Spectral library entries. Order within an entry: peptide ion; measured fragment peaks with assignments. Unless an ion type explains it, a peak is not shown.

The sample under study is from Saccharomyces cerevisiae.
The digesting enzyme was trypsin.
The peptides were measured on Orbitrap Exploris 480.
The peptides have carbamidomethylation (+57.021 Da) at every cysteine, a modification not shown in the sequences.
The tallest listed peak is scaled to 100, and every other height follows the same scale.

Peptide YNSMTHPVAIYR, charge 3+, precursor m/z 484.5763
104.053|2 [imm M] / 110.071|28 [imm H] / 136.076|100 [imm Y]
158.093|2 [y1-NH3] / 169.133|4 [internal-PV-CO] / 175.119|11 [y1]
184.073|2 [internal-NS-H2O] / 197.129|3 [internal-PV] / 202.083|3 [internal-NS]
211.118|3 [internal-TH-CO] / 239.114|8 [internal-TH] / 261.087|5 [b2-NH3]
268.166|2 [internal-PVA] / 278.115|5 [b2] / 359.716|5 [y6(2+)]
428.248|7 [y7(2+)] / 522.303|10 [y4] / 587.803|4 [y10(2+)]
621.372|7 [y5] / 636.315|5 [y11-NH3(2+)] / 644.826|3 [y11(2+)]
718.424|66 [y6] / 855.487|8 [y7] / 956.531|4 [y8]
Assignment confidence: very strong, 99%

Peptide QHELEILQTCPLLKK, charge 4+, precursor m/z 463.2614
101.071|29 [a1] / 102.055|32 [imm E] / 110.071|12 [imm H]
129.102|80 [y1-H2O] / 130.086|25 [y1-NH3] / 133.043|44 [imm C(cam)]
147.113|42 [y1] / 183.149|15 [internal-PL-CO] / 211.144|21 [internal-PL]
242.150|28 [internal-LQ] / 242.186|22 [internal-LK] / 248.114|29 [b2-H2O]
249.097|40 [b2-NH3] / 262.086|18 [internal-TC] / 266.125|24 [b2]
275.208|39 [y2] / 324.227|17 [internal-PLL] / 371.175|10 [internal-CPL]
377.154|12 [b3-H2O] / 378.140|48 [b3-NH3] / 379.732|13 [y6(2+)]
388.292|23 [y3] / 395.167|34 [b3] / 430.256|14 [y7(2+)]
452.324|15 [internal-PLLK] / 485.281|57 [y8-H2O(2+)] / 485.775|98 [y8-NH3(2+)]
490.243|12 [b4-H2O] / 491.226|37 [b4-NH3] / 494.287|16 [y8(2+)]
508.251|21 [b4] / 550.826|15 [y9(2+)] / 598.428|100 [y5]
619.283|47 [b5-H2O] / 620.270|62 [b5-NH3] / 637.294|80 [b5]
732.367|20 [b6-H2O] / 750.378|54 [b6] / 758.460|25 [y6]
859.505|55 [y7] / 970.540|13 [y8-NH3] / 987.561|11 [y8]
Assignment confidence: very strong, 99%